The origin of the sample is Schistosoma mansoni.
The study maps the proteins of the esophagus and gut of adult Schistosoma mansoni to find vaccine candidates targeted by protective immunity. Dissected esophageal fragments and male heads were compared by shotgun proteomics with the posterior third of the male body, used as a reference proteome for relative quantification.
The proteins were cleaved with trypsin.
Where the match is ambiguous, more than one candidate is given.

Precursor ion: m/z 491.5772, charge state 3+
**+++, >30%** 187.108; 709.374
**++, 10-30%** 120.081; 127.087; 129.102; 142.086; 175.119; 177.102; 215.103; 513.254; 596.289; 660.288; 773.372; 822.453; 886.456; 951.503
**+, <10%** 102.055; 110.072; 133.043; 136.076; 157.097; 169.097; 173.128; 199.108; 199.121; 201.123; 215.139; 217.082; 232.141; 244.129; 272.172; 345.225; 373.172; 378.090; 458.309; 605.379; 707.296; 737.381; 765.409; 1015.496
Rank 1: DVSGVELLM[+15.9949]NSHR, almost certain
Modified residues: oxidation on M9
Molecular formula: C60H101N19O22S
Calculated mass: 1471.7089 Da
Precursor mass error: +0.6 ppm
Explained intensity: 68%
Bond coverage: 7 of 12
Protein: Spectrin beta chain (A0A3Q0KNV9)
Residues: 1952-1964
What each peak is: 102.055 = imm(E), 110.072 = imm(H), 129.102 = int GV-CO, 157.097 = int GV, 175.119 = y1, 187.108 = a2, 215.103 = b2, 244.129 = int VSG, 373.172 = int SGVE, 513.254 = y4, 596.289 = y5-CH4SO, 660.288 = y5, 709.374 = y6-CH4SO, 773.372 = y6, 822.453 = y7-CH4SO, 886.456 = y7, 951.503 = y8-CH4SO, 1015.496 = y8